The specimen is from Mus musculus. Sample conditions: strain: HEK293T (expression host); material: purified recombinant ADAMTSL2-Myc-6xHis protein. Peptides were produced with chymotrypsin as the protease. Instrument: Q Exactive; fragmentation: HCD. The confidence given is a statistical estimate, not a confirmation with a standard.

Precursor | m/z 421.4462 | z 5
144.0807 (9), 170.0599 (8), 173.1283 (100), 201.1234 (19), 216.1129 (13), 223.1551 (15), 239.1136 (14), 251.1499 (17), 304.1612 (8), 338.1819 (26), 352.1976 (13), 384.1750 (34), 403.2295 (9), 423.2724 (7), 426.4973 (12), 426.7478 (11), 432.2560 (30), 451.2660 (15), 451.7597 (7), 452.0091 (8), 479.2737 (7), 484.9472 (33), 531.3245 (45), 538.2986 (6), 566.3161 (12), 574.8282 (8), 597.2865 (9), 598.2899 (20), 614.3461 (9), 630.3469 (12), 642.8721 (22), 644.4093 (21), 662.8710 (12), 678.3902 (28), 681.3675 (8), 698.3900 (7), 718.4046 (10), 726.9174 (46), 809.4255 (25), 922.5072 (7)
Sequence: SLVTHIPAGARDIQIVERK
Chance of being right: 90%
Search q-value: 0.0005 | From protein: ADAMTS-like protein 2 (Adamtsl2, Q7TSK7) | Taxon: Mus musculus | Measured neutral mass: 2102.195 Da | Peptide ends: one end was not made by the enzyme | Order not fixed by the main ion series: S1-L2, V3-H5, G9-Q14, E17-K19
Labelled peaks: 432.2560 is y3; 531.3245 is y4; 644.4093 is y5; 642.8721 is y11(2+); 678.3902 is y12(2+); 726.9174 is y13(2+); 484.9472 is y13(3+); 201.1234 is b2; 538.2986 is b5; 718.4046 is y13-17(2+); 173.1283 is a2; 223.1551 is int(HI-28); 239.1136 is int(TH); 251.1499 is int(HI); 338.1819 is int(VTH); 352.1976 is int(THI); 451.2660 is int(LVTH)